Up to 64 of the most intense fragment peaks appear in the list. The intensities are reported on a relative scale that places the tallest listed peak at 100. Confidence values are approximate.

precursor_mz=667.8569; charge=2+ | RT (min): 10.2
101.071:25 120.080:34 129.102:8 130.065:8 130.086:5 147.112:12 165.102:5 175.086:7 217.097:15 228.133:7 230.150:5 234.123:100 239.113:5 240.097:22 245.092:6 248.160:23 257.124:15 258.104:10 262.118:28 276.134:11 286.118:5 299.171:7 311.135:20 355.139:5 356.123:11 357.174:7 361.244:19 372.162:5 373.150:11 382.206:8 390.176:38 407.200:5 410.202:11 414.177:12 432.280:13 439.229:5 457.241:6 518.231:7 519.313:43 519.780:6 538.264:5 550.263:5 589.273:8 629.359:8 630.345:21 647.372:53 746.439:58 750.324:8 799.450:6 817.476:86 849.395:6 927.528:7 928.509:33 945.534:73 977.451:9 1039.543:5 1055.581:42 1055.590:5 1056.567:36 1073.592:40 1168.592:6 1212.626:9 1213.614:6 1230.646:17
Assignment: NFQQAVQSALTK (0.99)
Molecular formula: C58H95N17O19
Explained intensity: 77%
Bond coverage: 10 of 11
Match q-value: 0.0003
Precursor neutral mass: 1333.699 Da
Annotated peaks: {"234.123": "a2", "817.476": "y8", "945.534": "y9", "746.439": "y7", "647.372": "y6", "519.313": "y5", "1055.581": "y10-H2O", "1073.592": "y10", "390.176": "b3", "1056.567": "y10-NH3", "120.080": "Imm-F", "928.509": "y9-NH3", "262.118": "b2", "101.071": "Imm-Q", "248.160": "y2", "630.345": "y6-NH3", "361.244": "y3", "257.124": "internal-QQ", "432.280": "y4", "147.112": "y1", "373.150": "b3-NH3", "276.134": "internal-FQ", "629.359": "y6-H2O", "589.273": "b5", "129.102": "y1-H2O", "518.231": "b4", "228.133": "internal-VQ", "299.171": "internal-QAV", "927.528": "y9-H2O", "245.092": "b2-NH3", "372.162": "b3-H2O", "230.150": "y2-H2O", "130.086": "y1-NH3"}

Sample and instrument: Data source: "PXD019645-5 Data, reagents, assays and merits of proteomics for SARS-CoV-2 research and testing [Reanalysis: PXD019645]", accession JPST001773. Protein digestion was performed with trypsin. The experiment used Orbitrap Fusion Lumos as its mass spectrometer.